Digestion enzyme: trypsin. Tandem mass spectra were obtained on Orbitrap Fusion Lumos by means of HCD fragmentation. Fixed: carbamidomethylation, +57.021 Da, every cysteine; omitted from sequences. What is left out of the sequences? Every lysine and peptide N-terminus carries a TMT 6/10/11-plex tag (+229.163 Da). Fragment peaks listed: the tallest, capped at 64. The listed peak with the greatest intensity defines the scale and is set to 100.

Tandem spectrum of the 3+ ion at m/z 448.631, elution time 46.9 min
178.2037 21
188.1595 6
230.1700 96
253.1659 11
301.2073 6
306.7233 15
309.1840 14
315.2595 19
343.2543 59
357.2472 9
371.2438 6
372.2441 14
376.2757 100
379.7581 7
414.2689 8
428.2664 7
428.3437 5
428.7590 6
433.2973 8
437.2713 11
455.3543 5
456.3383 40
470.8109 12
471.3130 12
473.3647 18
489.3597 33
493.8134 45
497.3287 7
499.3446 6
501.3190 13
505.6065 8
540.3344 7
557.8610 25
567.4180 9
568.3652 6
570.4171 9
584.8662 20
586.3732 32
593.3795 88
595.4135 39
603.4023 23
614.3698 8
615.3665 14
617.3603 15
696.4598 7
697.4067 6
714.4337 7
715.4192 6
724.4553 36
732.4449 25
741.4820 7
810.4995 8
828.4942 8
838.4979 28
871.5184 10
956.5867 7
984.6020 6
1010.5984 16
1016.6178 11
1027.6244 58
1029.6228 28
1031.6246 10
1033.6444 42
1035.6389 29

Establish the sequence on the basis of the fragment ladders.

The precursor m/z of 448.631 at charge 3+ translates to a neutral mass of 1342.871 Da.

y-ion series, C-terminus onward, starting at 19.018 (water plus a proton):
y1 376.2757: +357.2579 = K(+229.16)
y2 489.3597: +113.0840 = L/I
y3 603.4023: +114.0426 = N
y4 732.4449: +129.0426 = E
Gap from the last y ion to MH+: 611.43 = a gap that this step does not resolve

The b-ion series, read from the N-terminus, with a start of 1.007 (one proton):
b1 343.2543: +342.2470 = L/I with the terminal +229.16
b2 456.3383: +113.0840 = L/I
b4 741.4820: +285.1437 = maybe E + R, or V + W; order not shown
Whole peptide (MH+, less water) minus the last b ion: 584.39 = a gap that this step does not resolve

The complement of y 732.4449 lies 156.10 from b 456.3383: R

Matched to LLRENLK, 1342.870 Da calc. The steps do not tell L from I, so the letters chosen there are not shown by the ladders.

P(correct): 0.99
Annotated peaks: 230.1700 tag ion | 306.7233 b3++ | 315.2595 a1 | 343.2543 b1 | 371.2438 b4++ | 376.2757 y1 | 428.2664 b5++ | 428.3437 a2 | 456.3383 b2 | 489.3597 y2 | 501.3190 y6++ | 586.3732 y3-NH3 | 595.4135 b3-NH3 | 603.4023 y3 | 714.4337 y4-H2O | 715.4192 y4-NH3 | 724.4553 b4-NH3 | 732.4449 y4 | 741.4820 b4 | 838.4979 b5-NH3 | 871.5184 y5-NH3 | 984.6020 y6-NH3